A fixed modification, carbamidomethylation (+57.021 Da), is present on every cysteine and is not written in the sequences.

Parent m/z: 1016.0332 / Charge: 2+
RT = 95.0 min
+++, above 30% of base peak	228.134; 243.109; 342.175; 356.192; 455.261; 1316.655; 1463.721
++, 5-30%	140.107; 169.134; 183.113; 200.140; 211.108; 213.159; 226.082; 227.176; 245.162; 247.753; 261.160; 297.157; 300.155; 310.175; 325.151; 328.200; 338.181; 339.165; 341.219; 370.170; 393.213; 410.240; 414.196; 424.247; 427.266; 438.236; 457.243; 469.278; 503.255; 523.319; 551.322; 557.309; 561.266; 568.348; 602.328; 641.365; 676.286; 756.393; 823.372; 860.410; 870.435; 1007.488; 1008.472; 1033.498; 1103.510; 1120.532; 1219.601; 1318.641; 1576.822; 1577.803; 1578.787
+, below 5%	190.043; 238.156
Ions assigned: 310.175 (y2) | 457.243 (y3) | 641.365 (y4) | 756.393 (y5) | 870.435 (y6) | 1033.498 (y7) | 1120.532 (y8) | 1219.601 (y9) | 1316.655 (y10) | 1463.721 (y11) | 228.134 (b2) | 356.192 (b3) | 455.261 (b4) | 568.348 (b5) | 1103.510 (y8-NH3) | 211.108 (b2-NH3) | 338.181 (b3-H2O) | 339.165 (b3-NH3) | 438.236 (b4-NH3) | 551.322 (b5-NH3) | 200.140 (a2) | 328.200 (a3) | 427.266 (a4) | 213.159 (int. VI) | 243.109 (int. NQ) | 261.160 (int. IF) | 300.155 (int. DK[+56.0262]) | 341.219 (int. QVI) | 342.175 (int. NQV) | 414.196 (int. NDK[+56.0262]) | 561.266 (int. NDK[+56.0262]F)
Top candidate: LNQVIFPVSYNDK[+56.0262]FYK - 90%
Modified residues: propionylation on K13; Monoisotopic mass: 2030.0513 Da; Precursor mass error: +0.3 ppm; Bonds covered: 13 of 15; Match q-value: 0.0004; Taxon: Mus musculus; Measured neutral mass: 2030.052 Da

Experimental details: The sample under study is from Mus musculus. The study follows how protein lysine acetylation changes during differentiation of mouse 3T3-L1 preadipocytes into mature adipocytes. Cells were sampled at the start of differentiation (day 0), an intermediate stage (day 5) and a terminal stage (day 10) in triplicate, and acetylated peptides were enriched and quantified label-free. Experimental condition: strain: 3T3-L1; material: differentiating adipocyte cells; extract: acetyl-lysine peptide immunoaffinity enrichment. The digestion used trypsin. Measured on Q Exactive HF.